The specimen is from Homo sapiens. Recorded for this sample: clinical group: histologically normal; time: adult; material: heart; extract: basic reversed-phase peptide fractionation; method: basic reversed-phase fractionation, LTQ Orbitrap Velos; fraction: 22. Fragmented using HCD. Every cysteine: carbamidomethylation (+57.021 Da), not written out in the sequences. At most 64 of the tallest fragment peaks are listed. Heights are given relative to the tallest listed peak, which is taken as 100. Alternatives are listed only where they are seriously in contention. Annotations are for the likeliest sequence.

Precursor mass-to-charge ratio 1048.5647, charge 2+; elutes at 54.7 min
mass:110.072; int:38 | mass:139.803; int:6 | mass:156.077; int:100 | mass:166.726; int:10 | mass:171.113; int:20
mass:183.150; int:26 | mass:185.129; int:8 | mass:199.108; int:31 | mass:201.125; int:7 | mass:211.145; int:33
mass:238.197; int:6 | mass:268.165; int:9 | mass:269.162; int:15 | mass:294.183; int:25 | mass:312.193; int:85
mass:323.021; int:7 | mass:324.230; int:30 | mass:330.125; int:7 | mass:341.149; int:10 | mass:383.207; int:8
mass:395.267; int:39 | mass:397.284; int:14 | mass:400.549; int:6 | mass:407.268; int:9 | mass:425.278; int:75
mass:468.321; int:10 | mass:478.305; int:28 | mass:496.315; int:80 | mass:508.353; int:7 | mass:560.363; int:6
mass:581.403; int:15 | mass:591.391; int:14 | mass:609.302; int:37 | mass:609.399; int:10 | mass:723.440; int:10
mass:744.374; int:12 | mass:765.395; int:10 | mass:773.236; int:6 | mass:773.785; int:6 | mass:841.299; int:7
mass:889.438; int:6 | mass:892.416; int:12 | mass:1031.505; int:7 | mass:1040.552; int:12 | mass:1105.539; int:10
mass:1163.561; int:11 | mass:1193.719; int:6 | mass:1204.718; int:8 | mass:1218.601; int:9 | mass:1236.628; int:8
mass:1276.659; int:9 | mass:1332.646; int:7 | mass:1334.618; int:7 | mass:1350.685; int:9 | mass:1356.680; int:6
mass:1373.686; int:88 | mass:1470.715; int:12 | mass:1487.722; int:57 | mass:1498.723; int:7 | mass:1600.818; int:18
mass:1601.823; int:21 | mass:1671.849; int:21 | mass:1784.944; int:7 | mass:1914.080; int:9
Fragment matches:
156.077: y1
269.162: y2
383.207: y3
609.302: y5
892.416: y8
1163.561: y10
1373.686: y12
1487.722: y13
744.374: y13++
1600.818: y14
1671.849: y15
1784.944: y16
199.108: b2
312.193: b3
425.278: b4
496.315: b5
609.399: b6
723.440: b7
1204.718: b11
1031.505: y9-NH3
1470.715: y13-NH3
294.183: b3-H2O
407.268: b4-H2O
478.305: b5-H2O
591.391: b6-H2O
171.113: a2
397.284: a4
468.321: a5
581.403: a6
183.150: internal PI-CO
185.129: internal LA
211.145: internal PI
324.230: internal PIL
341.149: internal PEN
395.267: internal PILA
508.353: internal PILAI
110.072: imm H
1601.823: y14 iso1
Sequences that fit:
1. TPILAINPIDRPGEPENLH - 99%
Chemical formula: C93H150N26O29
Precursor mass error: +4.1 ppm
Matched intensity: 84%
Cleavages seen: 12 of 18
Protein match: Titin (TTN, Q8WZ42)
Measured neutral mass: 2095.115 Da
Order taken from the database: T1-P2, P8-I9, D10-R11, P12-E14, P15-E16